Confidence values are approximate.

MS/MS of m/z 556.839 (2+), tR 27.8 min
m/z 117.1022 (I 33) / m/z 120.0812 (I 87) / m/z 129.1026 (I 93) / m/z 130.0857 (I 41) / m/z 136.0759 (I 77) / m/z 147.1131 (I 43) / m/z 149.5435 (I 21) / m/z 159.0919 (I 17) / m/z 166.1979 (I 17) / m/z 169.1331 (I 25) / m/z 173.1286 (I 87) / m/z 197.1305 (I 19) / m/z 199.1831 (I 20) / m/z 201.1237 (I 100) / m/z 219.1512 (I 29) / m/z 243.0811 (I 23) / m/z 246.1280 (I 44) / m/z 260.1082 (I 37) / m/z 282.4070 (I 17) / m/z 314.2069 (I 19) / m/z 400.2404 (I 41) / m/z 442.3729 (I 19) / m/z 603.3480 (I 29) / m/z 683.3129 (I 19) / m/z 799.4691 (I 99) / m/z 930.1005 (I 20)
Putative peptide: SIIPVVTQQK
Match confidence: probable
Runners-up: n/a
Mods: none
Theoretical neutral mass: 1111.6601 Da
Share of listed intensity explained: 55%
Bond coverage: 4 of 9
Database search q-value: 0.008
Order not shown by the fragments: S1-I2, P4-V5, V6-Q9
Matched peaks: {"y(1)-H2O": 129.1026, "y(1)-NH3": 130.0857, "y(1)": 147.1131, "int PV-CO": 169.1331, "a(2)": 173.1286, "int PV": 197.1305, "b(2)": 201.1237, "b(3)": 314.2069, "y(7)(2+)": 400.2404, "y(5)": 603.3480, "y(7)": 799.4691}

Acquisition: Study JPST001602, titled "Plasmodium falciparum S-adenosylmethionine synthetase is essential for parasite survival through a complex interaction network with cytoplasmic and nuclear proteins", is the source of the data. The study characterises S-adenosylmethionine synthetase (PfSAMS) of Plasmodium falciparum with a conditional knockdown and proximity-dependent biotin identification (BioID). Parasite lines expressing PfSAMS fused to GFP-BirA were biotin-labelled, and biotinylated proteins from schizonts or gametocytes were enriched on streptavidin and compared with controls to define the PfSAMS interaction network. Sample details: organism: Plasmodium falciparum; strain: NF54; extract: streptavidin pull-down of biotinylated proteins; method: nanoLC-MS/MS Orbitrap Exploris 480 DDA positive mode. Cleavage enzyme: trypsin. Ion dissociation was performed by HCD.